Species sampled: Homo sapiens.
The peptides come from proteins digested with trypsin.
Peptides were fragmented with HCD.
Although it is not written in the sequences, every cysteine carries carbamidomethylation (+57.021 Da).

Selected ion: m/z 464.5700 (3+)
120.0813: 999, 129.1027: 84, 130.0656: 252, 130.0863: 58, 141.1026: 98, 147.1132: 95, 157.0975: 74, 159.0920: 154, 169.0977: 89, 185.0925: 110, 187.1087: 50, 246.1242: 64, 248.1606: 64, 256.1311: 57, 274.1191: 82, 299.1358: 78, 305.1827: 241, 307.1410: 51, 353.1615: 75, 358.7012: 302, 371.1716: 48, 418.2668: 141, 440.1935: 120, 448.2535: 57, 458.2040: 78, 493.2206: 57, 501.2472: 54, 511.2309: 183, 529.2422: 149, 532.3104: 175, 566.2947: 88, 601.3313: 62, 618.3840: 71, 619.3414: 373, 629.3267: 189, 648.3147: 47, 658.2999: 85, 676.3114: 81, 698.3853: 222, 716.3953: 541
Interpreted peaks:
ion	m/z
F immonium	120.0813
y_7	716.3953
y_6	619.3414
y_7^2	358.7012
y_3	305.1827
y_7-H2O	698.3853
b_5-H2O	511.2309
y_5	532.3104
W immonium	159.0920
b_5	529.2422
y_4	418.2668
internal-PS	185.0925
a_2	141.1026
y_1	147.1132
b_2	169.0977
b_6-H2O	658.2999
y_1-H2O	129.1027
internal-SW	274.1191
b_6	676.3114
internal-PSN	299.1358
internal-PSWS	458.2040
internal-PSW-H2O	353.1615
internal-PS-CO	157.0975
y_2	248.1606
internal-SW-CO	246.1242
y_6-H2O	601.3313
y_1-NH3	130.0863
b_3	256.1311
a_5	501.2472
internal-PSW	371.1716
a_6	648.3147
Sequence: APSWSFPSNLGTK
Posterior probability: 99%
Modified residues: none | Calculated monoisotopic mass: 1390.6881 Da | Intensity explained: 84% | Bond coverage: 10 of 12 | From protein: Diphthine methyltransferase (DPH7, Q9BTV6) | Protein positions: 351-363 | Observed mass: 1390.688 Da | Residues the ladder does not order: A1-P2, W4-S5